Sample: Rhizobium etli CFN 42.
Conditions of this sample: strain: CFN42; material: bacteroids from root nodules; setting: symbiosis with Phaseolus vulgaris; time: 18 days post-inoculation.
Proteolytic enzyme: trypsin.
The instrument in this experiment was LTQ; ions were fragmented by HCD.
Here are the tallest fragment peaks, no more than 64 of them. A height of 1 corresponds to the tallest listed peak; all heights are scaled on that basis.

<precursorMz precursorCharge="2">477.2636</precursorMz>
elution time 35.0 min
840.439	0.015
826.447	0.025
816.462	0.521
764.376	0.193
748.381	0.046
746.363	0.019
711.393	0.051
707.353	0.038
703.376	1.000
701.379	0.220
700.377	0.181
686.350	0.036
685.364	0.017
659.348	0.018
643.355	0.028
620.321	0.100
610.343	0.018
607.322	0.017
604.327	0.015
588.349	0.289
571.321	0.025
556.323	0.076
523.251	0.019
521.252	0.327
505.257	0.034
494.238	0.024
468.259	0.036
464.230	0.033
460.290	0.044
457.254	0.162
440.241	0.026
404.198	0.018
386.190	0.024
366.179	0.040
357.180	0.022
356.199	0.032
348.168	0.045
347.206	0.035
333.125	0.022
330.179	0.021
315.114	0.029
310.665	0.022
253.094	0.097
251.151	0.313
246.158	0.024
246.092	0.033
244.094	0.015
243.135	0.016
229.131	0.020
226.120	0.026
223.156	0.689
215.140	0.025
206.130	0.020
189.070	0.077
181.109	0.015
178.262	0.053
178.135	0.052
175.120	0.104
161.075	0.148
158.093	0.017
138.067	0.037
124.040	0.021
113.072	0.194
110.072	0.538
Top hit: HIDQLTAR
Match confidence: 99%
PTMs: none; Monoisotopic mass: 952.5090 Da; Matched intensity: 60%; Bonds covered: 7 of 7; Protein: DNA gyrase subunit B (gyrB, Q2KE90); Precursor neutral mass: 952.513 Da
Peak assignments: 703.376 y6 | 223.156 a2 | 110.072 imm H | 816.462 y7 | 251.151 b2 | 588.349 y5 | 175.120 y1 | 348.168 b3-H2O | 460.290 y4 | 366.179 b3 | 686.350 y6-NH3 | 468.259 precursor-H2O²⁺ | 347.206 y3 | 571.321 y5-NH3 | 215.140 int. LT | 246.158 y2 | 494.238 b4 | 357.180 int. IDQ | 330.179 y3-NH3 | 229.131 y2-NH3 | 607.322 b5 | 158.093 y1-NH3 | 685.364 y6-H2O | 244.094 int. DQ